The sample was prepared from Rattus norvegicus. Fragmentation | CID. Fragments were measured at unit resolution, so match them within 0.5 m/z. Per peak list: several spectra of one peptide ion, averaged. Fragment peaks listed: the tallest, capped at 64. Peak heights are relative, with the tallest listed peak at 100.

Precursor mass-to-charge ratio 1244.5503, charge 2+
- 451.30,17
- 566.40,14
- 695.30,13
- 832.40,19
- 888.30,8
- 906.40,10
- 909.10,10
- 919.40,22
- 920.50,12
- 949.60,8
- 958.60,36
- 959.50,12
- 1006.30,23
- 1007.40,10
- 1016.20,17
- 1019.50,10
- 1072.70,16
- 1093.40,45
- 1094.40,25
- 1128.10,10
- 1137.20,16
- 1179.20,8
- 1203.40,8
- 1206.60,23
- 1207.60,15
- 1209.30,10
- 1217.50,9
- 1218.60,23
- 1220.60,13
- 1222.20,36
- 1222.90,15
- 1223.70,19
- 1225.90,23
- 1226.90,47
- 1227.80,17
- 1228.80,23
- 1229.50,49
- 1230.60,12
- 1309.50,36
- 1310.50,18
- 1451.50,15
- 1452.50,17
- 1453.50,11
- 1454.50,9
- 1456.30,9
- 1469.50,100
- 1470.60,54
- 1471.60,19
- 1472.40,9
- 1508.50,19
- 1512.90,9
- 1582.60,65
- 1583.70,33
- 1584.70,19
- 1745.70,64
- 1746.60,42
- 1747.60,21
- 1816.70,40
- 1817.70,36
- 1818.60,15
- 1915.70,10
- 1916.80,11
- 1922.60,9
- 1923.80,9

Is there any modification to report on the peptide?
Yes, it is modified: carbamidomethylation on C10.

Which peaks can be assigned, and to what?
y3: 451.30
y4: 566.40
y5: 695.30
y6: 832.40
y7: 919.40
y8: 1006.30
y9: 1093.40
y11: 1309.50
y12: 1469.50
y13: 1582.60
y14: 1745.70
y15: 1816.70
y15++: 909.10
y16: 1915.70
y16++: 958.60
y18++: 1072.70
y19++: 1137.20
b8: 906.40
b9: 1019.50
b17: 1922.60
y12-H2O: 1451.50
y12-NH3: 1452.50
y16-H2O++: 949.60
y19-H2O++: 1128.10
b8-H2O: 888.30
y7 isotope: 920.50
y8 isotope: 1007.40
y9 isotope: 1094.40
y11 isotope: 1310.50
y12-NH3 isotope: 1453.50
y12 isotope: 1470.60
y13 isotope: 1583.70
y14 isotope: 1746.60
y15 isotope: 1817.70
y16 isotope: 1916.80

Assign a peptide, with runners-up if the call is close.
SQEIDVAYIC(cam)SESSSHEDYIR
How sure: very high

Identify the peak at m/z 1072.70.
m/z 1072.70 represents y18++, namely the last 18 residues (IDVAYICSESSSHEDYIR), charge 2+.

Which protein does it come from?
Biliverdin reductase A (Blvra, P46844), residues 64 to 84.

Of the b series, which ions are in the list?
b8, b9 and b17.